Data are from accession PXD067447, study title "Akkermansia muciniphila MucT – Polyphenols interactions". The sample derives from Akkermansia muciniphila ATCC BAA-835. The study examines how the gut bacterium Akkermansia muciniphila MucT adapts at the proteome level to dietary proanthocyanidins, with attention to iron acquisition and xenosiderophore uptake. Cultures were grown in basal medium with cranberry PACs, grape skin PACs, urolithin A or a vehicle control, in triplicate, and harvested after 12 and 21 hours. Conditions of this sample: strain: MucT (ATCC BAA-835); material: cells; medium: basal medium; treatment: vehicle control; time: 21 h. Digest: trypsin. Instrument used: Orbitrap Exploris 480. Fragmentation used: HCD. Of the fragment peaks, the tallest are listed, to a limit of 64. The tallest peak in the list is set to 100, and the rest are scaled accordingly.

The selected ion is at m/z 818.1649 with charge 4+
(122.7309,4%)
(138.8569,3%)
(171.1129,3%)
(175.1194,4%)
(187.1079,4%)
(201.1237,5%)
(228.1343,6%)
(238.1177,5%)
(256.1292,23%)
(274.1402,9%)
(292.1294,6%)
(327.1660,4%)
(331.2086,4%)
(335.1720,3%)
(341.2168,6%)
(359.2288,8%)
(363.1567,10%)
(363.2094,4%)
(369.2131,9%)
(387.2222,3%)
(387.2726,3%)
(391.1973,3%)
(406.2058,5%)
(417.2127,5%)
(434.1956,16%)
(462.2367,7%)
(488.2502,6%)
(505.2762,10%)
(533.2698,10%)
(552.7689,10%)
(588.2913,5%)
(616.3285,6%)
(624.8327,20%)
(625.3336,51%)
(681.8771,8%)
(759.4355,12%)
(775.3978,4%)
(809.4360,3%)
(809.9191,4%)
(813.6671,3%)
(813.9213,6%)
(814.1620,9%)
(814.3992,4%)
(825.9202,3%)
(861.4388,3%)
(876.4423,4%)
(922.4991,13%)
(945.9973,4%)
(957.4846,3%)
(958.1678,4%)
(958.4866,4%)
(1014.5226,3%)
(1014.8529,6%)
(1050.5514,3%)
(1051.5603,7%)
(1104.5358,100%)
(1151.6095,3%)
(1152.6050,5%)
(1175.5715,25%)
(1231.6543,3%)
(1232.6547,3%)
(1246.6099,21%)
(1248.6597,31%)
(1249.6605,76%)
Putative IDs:
#1 EVGNPDRIPGSAWGIAHEFGHVNQVRPAMK: about even
Measured neutral mass: 3268.630 Da
Fragment matches:
(122.7309,4%) "?"
(138.8569,3%) "?"
(171.1129,3%) "?"
(175.1194,4%) "?"
(187.1079,4%) "?"
(201.1237,5%) "a2"
(228.1343,6%) "?"
(238.1177,5%) "?"
(256.1292,23%) "?"
(274.1402,9%) "?"
(292.1294,6%) "?"
(327.1660,4%) "?"
(331.2086,4%) "?"
(335.1720,3%) "?"
(341.2168,6%) "?"
(359.2288,8%) "?"
(363.1567,10%) "?"
(363.2094,4%) "?"
(369.2131,9%) "?"
(387.2222,3%) "?"
(387.2726,3%) "?"
(391.1973,3%) "?"
(406.2058,5%) "?"
(417.2127,5%) "?"
(434.1956,16%) "?"
(462.2367,7%) "?"
(488.2502,6%) "?"
(505.2762,10%) "?"
(533.2698,10%) "?"
(552.7689,10%) "?"
(588.2913,5%) "b12-18^2"
(616.3285,6%) "?"
(624.8327,20%) "?"
(625.3336,51%) "?"
(681.8771,8%) "?"
(759.4355,12%) "?"
(775.3978,4%) "b15^2"
(809.4360,3%) "?"
(809.9191,4%) "?"
(813.6671,3%) "parent-18^4"
(813.9213,6%) "parent-17^4"
(814.1620,9%) "?"
(814.3992,4%) "b23^3"
(825.9202,3%) "?"
(861.4388,3%) "?"
(876.4423,4%) "?"
(922.4991,13%) "?"
(945.9973,4%) "y17^2"
(957.4846,3%) "y26^3"
(958.1678,4%) "?"
(958.4866,4%) "?"
(1014.5226,3%) "y28^3"
(1014.8529,6%) "y28^3 13C"
(1050.5514,3%) "?"
(1051.5603,7%) "?"
(1104.5358,100%) "b11-18"
(1151.6095,3%) "?"
(1152.6050,5%) "?"
(1175.5715,25%) "b12-18"
(1231.6543,3%) "?"
(1232.6547,3%) "?"
(1246.6099,21%) "?"
(1248.6597,31%) "?"
(1249.6605,76%) "?"
Likely co-fragmented peptide: VSSLPTQYGESVVLR [z=2] - 175.12 is y1 | 187.11 is b2 | 274.14 is b3 | 387.27 is y3 | 759.44 is y7 | 922.50 is y8 | 1151.61 is y10 | 1248.66 is y11